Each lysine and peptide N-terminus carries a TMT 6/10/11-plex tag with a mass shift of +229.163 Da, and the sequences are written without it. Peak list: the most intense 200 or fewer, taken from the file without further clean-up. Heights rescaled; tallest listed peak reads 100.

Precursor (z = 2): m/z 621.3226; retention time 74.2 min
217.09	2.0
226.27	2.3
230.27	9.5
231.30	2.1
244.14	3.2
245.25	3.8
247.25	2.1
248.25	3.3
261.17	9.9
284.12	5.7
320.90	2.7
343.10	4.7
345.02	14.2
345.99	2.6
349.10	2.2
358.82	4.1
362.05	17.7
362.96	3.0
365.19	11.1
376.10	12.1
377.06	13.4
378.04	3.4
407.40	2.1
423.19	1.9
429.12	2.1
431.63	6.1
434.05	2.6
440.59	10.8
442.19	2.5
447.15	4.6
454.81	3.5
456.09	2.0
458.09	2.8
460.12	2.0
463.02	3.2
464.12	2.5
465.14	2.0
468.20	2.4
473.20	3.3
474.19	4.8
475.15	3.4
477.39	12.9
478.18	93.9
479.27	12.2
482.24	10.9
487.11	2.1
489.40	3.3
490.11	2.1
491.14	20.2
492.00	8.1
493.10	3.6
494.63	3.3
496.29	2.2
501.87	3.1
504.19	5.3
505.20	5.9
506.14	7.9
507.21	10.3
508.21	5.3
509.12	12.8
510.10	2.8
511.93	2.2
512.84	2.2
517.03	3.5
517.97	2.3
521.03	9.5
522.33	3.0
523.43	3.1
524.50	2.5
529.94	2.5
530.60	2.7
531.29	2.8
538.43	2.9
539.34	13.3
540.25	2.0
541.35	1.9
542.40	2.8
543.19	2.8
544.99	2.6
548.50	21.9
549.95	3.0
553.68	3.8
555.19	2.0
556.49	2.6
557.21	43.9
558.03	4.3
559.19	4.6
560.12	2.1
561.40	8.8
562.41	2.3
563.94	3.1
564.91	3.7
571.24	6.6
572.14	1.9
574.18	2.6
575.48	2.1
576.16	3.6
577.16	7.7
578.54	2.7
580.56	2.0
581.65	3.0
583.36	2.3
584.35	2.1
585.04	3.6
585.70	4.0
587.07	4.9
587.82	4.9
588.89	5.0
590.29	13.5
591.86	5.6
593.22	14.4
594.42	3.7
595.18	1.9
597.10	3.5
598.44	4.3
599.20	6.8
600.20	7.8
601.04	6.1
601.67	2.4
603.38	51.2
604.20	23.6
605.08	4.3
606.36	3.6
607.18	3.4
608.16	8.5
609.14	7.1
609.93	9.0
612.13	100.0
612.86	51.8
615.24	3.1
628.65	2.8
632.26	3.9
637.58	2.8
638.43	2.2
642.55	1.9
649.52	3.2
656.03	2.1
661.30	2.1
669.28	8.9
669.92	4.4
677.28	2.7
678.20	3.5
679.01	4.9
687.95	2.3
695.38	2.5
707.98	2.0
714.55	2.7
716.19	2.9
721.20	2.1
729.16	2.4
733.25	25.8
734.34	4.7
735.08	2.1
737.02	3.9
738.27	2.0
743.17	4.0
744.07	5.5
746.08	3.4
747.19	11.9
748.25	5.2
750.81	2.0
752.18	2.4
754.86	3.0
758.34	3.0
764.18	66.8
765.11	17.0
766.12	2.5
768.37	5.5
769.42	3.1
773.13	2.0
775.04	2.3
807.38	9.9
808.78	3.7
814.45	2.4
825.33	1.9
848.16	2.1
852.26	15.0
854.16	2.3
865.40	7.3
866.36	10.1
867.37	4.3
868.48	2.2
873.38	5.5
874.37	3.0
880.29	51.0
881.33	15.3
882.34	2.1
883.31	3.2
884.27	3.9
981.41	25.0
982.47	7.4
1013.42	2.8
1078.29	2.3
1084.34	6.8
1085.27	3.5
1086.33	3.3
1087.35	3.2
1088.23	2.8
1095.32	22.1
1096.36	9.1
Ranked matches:
#1 FTPGTFTNQ [99%]
Chemical formula: C54[13C]4H85N12[15N]O17; Theoretical neutral mass: 1240.6291 Da; Share of listed intensity explained: 40%; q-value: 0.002; Precursor neutral mass: 1240.631 Da; Cleavage: one end was not made by the enzyme
Fragment assignments: y3-NH3 = 345.02, a1 = 349.10, y3 = 362.05, y3 iso1 = 362.96, b1 = 377.06, b1 iso1 = 378.04, b2-H2O = 460.12, b2 = 478.18, b2 iso1 = 479.27, y4 = 509.12, y4 iso1 = 510.10, b3-H2O = 557.21, b3-H2O iso1 = 558.03, prec-H2O++ = 612.13, b4 = 632.26, b5 = 733.25, b5 iso1 = 734.34, y7-NH3 = 747.19, y7-NH3 iso1 = 748.25, y7 = 764.18, y7 iso1 = 765.11, b6 = 880.29, b6 iso1 = 881.33, b7 = 981.41, b7 iso1 = 982.47, b8 = 1095.32, b8 iso1 = 1096.36

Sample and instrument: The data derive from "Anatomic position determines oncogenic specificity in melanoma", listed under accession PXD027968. Organism(s): Homo sapiens. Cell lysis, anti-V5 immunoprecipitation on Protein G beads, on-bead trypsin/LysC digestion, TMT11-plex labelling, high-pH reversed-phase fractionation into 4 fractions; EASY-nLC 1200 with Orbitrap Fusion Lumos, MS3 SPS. Recorded for this sample: strain: WM3918; material: melanoma cells; genotype: CRKL overexpression; extract: anti-V5 immunoprecipitation; multiplexed groups: V5-tagged CRKL bait (6 replicates) and untagged CRKL control (5 replicates). Enzyme: trypsin. For these measurements the instrument was Orbitrap Fusion Lumos and fragmentation was done by CID. MS2 resolution: low (0.5 m/z tolerance).